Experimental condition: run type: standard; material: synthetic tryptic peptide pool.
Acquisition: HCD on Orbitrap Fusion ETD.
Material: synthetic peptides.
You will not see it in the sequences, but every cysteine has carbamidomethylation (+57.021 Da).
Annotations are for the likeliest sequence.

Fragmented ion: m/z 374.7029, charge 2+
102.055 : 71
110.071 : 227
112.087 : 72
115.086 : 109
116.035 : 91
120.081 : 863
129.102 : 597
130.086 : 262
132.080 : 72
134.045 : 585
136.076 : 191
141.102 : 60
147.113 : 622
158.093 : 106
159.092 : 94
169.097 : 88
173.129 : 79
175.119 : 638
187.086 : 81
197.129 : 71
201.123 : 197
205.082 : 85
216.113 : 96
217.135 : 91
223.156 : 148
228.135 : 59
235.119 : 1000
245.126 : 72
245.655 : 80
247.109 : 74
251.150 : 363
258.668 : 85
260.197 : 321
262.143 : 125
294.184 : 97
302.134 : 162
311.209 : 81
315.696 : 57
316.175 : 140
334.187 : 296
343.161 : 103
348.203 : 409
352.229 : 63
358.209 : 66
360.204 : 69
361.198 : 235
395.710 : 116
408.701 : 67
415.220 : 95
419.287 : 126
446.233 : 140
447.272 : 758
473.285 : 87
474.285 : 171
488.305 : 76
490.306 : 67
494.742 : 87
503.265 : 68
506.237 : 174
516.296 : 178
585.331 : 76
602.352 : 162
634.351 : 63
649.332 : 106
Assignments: 110.071 -> immonium H | 116.035 -> y(1)-H2O | 134.045 -> y(1) | 197.129 -> b(2) | 205.082 -> y(2) | 302.134 -> y(3) | 316.175 -> b(3)-H2O | 334.187 -> b(3) | 348.203 -> PHL internal | 415.220 -> y(4) | 447.272 -> b(4) | 516.296 -> PHLPA internal | 649.332 -> y(6)
Peptide: VPHLPAD
Estimated probability: 0.99
Mods: none | Molecular formula: C34H53N9O10 | Theoretical neutral mass: 747.3915 Da | Precursor error: -0.4 ppm | Backbone bonds with an ion: 6 of 6 | Observed mass: 747.391 Da | Cleavage: one end was not made by the enzyme | Residues whose order the peaks leave open: none